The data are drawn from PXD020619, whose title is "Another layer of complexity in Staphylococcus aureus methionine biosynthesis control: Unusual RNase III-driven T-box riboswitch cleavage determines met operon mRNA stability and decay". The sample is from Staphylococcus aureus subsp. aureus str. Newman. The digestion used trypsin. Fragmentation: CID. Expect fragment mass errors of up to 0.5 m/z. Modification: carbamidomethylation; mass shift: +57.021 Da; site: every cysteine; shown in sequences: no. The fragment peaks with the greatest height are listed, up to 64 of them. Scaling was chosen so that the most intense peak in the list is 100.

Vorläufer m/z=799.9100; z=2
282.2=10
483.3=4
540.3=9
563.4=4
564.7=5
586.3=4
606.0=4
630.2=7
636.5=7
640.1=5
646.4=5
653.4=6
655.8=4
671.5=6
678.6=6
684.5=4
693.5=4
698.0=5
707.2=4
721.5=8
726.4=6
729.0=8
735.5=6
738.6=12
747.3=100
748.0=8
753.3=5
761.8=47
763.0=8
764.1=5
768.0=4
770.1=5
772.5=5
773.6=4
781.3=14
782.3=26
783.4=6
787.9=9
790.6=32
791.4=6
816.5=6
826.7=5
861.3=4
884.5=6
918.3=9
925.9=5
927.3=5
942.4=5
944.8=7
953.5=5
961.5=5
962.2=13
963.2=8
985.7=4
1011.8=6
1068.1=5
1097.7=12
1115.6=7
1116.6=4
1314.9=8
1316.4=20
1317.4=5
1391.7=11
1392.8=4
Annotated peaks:
* 483.3 = y4
* 630.2 = y5 +F
* 816.5 = y6 +W
* 1115.6 = y9 +NGQ
* 1391.7 = y11 +FE
* 1097.7 = y9-H2O
* 790.6 = precursor-H2O++
* 1392.8 = y11 13C
Peptide call: AK[Label:13C(6)15N(2)]FENGQWFIQGR[Label:13C(6)15N(4)]
How sure: 65%
Also possible: none found